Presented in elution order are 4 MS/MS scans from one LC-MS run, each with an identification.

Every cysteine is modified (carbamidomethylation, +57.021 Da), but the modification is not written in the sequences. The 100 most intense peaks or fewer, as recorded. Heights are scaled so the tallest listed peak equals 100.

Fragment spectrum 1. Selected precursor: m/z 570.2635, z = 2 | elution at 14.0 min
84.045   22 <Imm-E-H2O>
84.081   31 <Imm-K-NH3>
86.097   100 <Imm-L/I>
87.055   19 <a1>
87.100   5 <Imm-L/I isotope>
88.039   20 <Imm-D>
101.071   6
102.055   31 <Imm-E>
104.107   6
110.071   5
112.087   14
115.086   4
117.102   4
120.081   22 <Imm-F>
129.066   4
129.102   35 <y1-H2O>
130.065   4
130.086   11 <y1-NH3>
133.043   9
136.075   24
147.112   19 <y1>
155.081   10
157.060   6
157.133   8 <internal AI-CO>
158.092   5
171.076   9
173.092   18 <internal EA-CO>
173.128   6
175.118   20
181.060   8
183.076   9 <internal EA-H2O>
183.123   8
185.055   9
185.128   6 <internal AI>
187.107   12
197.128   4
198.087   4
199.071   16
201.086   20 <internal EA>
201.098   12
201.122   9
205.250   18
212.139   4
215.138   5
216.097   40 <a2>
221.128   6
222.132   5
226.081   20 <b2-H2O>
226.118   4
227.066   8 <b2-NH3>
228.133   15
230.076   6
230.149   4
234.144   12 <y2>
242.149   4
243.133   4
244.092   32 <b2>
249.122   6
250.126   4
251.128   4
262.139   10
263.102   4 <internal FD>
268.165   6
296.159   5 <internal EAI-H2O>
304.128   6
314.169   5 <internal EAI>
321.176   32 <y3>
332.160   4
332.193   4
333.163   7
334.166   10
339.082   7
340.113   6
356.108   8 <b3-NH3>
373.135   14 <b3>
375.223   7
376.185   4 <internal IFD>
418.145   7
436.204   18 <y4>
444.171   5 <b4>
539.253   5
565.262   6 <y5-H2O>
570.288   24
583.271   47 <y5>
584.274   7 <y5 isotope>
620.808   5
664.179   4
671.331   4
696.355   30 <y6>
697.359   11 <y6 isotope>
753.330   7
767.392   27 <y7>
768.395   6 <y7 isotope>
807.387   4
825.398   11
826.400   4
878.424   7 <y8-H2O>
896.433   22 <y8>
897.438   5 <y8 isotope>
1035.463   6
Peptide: NEEAIFDSSK
Est. probability: 0.99
Formula: C48H74N12O20; Matched intensity: 62%; Residues the ladder does not order: N1-E2

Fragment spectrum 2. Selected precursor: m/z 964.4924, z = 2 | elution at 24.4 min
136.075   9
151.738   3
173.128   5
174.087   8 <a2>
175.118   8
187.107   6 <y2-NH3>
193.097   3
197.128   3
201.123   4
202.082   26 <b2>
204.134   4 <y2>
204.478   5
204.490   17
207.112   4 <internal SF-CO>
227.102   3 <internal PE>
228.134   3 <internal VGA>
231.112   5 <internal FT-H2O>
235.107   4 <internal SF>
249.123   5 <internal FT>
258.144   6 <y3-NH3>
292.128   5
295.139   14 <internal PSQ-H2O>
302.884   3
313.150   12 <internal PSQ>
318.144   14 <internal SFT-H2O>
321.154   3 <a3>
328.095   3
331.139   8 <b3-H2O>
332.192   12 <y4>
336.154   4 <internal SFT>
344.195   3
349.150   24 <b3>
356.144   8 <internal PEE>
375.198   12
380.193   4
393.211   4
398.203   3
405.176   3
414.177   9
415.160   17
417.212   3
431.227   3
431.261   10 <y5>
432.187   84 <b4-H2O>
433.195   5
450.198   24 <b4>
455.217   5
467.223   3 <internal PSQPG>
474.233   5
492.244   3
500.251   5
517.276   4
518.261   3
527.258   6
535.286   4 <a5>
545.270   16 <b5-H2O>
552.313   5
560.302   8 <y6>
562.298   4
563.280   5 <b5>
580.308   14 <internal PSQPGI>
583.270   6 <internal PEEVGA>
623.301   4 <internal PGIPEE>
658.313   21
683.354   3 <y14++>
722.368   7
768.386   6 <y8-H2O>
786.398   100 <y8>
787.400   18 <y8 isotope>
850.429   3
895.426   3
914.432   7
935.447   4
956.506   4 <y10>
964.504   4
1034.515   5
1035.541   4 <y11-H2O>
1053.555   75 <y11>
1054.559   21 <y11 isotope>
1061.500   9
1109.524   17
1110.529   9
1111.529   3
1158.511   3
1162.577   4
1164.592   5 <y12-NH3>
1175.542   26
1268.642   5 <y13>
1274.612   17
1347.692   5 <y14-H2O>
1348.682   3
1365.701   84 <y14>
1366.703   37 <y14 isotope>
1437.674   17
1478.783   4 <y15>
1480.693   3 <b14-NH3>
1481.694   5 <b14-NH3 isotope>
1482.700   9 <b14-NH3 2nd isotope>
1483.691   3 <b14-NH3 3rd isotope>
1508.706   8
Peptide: NSFTIPSQPGIPEEVGAGK
Est. probability: 0.99
Formula: C85H134N22O29; Matched intensity: 68%; Residues the ladder does not order: N1-S2, S7-Q8, G10-I11, P12-E13, G16-A17, G18-K19

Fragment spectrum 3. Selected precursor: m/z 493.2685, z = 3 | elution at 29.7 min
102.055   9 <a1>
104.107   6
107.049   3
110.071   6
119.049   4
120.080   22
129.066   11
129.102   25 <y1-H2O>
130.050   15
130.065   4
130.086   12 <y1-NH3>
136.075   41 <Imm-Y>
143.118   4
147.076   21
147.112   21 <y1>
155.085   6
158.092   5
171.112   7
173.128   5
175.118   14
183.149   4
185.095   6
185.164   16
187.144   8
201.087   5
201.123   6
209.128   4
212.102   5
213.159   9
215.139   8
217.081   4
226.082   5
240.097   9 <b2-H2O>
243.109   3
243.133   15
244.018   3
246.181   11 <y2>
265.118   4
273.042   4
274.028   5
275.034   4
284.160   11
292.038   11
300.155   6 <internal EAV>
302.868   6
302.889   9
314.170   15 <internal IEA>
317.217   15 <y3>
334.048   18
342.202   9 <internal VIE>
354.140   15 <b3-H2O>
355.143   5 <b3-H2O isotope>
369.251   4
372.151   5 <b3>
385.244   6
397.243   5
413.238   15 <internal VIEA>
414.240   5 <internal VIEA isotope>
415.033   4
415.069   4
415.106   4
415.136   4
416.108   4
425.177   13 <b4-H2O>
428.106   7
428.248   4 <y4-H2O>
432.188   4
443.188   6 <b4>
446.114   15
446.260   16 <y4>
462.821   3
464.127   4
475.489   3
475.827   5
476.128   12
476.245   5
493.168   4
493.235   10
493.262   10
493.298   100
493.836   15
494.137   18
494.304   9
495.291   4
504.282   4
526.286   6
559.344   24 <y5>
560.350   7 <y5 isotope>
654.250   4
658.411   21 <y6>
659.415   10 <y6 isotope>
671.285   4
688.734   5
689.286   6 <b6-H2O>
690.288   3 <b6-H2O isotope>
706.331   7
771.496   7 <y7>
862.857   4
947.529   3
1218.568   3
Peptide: EQNAYTLVIEAVK
Est. probability: 0.99
Formula: C66H108N16O22; Matched intensity: 35%; Residues the ladder does not order: E1-N3, Y5-T6

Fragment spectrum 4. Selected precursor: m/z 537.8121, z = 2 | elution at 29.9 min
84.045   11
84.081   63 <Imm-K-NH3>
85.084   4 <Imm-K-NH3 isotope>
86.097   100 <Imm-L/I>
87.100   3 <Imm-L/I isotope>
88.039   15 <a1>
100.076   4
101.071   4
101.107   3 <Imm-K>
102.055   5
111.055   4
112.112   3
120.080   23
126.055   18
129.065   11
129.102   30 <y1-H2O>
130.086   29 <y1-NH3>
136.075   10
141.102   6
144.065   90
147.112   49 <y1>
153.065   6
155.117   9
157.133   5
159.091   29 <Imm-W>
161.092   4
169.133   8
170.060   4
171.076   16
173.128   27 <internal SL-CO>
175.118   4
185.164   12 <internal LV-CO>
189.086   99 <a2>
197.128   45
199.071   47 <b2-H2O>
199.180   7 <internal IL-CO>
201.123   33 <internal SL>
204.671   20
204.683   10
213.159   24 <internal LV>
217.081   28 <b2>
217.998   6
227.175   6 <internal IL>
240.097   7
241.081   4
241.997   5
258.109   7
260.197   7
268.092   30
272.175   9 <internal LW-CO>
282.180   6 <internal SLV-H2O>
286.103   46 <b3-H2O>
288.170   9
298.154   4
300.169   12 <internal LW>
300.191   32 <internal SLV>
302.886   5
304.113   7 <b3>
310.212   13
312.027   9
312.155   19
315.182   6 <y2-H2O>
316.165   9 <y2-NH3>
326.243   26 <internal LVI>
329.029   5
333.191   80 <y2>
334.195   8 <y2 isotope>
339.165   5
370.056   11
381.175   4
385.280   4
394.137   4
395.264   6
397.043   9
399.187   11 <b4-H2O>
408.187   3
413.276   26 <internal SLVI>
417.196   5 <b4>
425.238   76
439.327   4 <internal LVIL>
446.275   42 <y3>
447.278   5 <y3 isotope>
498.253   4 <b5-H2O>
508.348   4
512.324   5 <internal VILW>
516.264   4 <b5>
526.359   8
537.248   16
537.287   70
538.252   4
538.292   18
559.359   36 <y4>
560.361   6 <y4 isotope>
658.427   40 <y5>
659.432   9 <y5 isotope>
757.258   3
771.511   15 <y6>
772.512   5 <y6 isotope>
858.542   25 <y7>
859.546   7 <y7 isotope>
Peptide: DTSLVILWK
Est. probability: 0.99
Formula: C51H83N11O14; Matched intensity: 61%; Residues the ladder does not order: D1-T2

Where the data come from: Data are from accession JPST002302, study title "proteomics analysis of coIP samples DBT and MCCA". The biological source of the sample is Mus musculus. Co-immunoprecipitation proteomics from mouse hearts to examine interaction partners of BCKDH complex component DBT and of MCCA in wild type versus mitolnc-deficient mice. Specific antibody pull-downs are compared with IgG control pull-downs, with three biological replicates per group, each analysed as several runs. Digestion: trypsin. Fragmentation by HCD; spectra measured on Q Exactive.